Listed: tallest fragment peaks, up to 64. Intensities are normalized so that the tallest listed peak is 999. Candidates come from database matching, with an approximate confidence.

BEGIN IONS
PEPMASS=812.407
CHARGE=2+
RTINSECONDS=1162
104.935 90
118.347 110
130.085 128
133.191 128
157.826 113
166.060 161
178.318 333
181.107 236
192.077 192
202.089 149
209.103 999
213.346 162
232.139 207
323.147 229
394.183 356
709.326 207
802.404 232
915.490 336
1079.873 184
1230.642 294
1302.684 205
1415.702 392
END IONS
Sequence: AHNASEVIVNDIEGR
How sure: highly likely
Elemental formula: C67H110N22O25 | Monoisotopic mass: 1622.8012 Da | Bonds covered: 6 of 14 | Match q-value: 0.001 | Taxon: Xenopus laevis | Precursor neutral mass: 1622.799 Da | Order not shown by the fragments: A1-H2, S5-V7, V9-E13, G14-R15
Ions assigned: y2 = 232.14 | y7 = 802.40 | y8 = 915.49 | y11 = 1230.64 | y13 = 1415.70 | b2 = 209.10 | b3 = 323.15 | b4 = 394.18 | b7 = 709.33 | a2 = 181.11

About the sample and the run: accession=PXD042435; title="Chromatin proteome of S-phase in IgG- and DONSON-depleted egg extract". Organism: Xenopus laevis. Experimental condition: material: egg extract replicating chromatin; fraction: band 04. The protein sample was treated with trypsin for digestion. The experiment used Orbitrap Fusion Lumos as its mass spectrometer.